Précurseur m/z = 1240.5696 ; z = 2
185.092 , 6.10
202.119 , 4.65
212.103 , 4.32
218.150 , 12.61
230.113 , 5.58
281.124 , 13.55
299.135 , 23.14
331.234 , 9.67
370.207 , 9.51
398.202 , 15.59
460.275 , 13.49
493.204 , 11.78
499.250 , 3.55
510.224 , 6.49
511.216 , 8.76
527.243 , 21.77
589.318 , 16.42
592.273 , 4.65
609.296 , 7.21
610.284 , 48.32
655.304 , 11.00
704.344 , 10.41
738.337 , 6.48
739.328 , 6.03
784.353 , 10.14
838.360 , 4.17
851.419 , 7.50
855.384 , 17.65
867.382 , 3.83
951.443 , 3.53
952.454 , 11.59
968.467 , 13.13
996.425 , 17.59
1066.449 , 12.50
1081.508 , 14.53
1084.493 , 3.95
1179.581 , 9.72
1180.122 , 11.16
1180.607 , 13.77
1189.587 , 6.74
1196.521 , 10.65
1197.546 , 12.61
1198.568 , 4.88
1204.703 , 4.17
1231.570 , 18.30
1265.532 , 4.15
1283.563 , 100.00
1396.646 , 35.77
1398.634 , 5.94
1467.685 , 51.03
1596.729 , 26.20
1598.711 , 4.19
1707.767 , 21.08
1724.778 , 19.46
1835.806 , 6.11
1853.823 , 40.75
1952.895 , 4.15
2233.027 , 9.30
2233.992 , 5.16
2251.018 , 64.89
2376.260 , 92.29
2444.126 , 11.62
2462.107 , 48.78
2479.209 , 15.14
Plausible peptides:
1) QTPSNVEQEAISDETFDEEIAK, 0.99
Chemical formula: C104H162N26O44 | Calculated monoisotopic mass: 2479.1238 Da | Precursor error: +0.3 ppm | Organism: Nematostella vectensis | Residues the ladder does not order: Q1-T2, P3-N5, A21-K22
Peak annotations: y2+ +AK (218.150) | y3+ +I (331.234) | y4+ +E (460.275) | y5+ +E (589.318) | y6+ +D (704.344) | y7+ +F (851.419) | y8+ +T (952.454) | y9+ +E (1081.508) | y10+ +D (1196.521) | y11+ +S (1283.563) | y12+ +I (1396.646) | y13+ +A (1467.685) | y14+ +E (1596.729) | y15+ +Q (1724.778) | y16+ +E (1853.823) | y17+ +V (1952.895) | y20+ +PSN (2251.018) | b2+ +QT (230.113) | b10+ (1084.493) | y15-NH3+ (1707.767) | y16-H2O+ (1835.806) | y20-H2O+ (2233.027) | y20-NH3+ (2233.992) | b2-H2O+ (212.103) | b5-NH3+ (511.216) | b6-H2O+ (609.296) | b6-NH3+ (610.284) | b7-H2O+ (738.337) | b7-NH3+ (739.328) | b8-NH3+ (867.382) | b9-NH3+ (996.425) | a2+ (202.119) | prec-H2O++ (1231.570) | PS internal (185.092) | PSN-H2O internal (281.124) | PSN internal (299.135) | PSNV internal (398.202) | PSNVE internal (527.243) | PSNVEQ internal (655.304)

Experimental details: The biological material was derived from Nematostella vectensis. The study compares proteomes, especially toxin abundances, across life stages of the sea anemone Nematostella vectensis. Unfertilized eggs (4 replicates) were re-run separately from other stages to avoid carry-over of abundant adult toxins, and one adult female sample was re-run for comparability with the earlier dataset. Proteolysis was carried out with trypsin. The measurements were made on Q Exactive. Charge deconvolution was applied to those fragments whose charge was readable.